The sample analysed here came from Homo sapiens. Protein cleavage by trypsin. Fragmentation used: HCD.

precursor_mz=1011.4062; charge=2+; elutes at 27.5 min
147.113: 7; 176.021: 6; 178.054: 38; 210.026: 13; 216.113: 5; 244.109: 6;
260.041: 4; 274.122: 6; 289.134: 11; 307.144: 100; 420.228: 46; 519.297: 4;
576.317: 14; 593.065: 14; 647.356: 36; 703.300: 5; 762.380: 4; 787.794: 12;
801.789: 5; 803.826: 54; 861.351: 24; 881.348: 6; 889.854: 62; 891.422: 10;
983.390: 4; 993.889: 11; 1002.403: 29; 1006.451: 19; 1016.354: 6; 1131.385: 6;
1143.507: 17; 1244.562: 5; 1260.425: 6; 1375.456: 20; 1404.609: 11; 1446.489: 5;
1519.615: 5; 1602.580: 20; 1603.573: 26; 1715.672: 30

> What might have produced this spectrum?
GWGN(deam)SDC(cam)THDEDAGVIC(cam)K, 98%

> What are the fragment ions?
y1	147.113
y2	307.144
y3	420.228
y4	519.297
y5	576.317
y6	647.356
y7	762.380
y8	891.422
y9	1006.451
y10	1143.507
y11	1244.562
y12	1404.609
y13	1519.615
y14^2	803.826
y15^2	861.351
y16^2	889.854
b2	244.109
b9	1016.354
b10	1131.385
b11	1260.425
b12	1375.456
b13	1446.489
b15	1602.580
b15^2	801.789
b16	1715.672
y2-H2O	289.134
y16-NH3^2	881.348
a2	216.113
precursor-H2O^2	1002.403
internal IC(cam)	274.122
b15 M+1	1603.573

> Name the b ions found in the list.
b2, b9, b10, b11, b12, b13, b15 and b16.

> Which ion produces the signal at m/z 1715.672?
m/z 1715.672: b16, the first 16 residues (GWGNSDCTHDEDAGVI), charge 1+.

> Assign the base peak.
Identity of m/z 307.144: y2 - the last 2 residues (CK), charge 1+.

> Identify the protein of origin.
Lysyl oxidase homolog 3 (LOXL3, P58215), residues 128 to 145.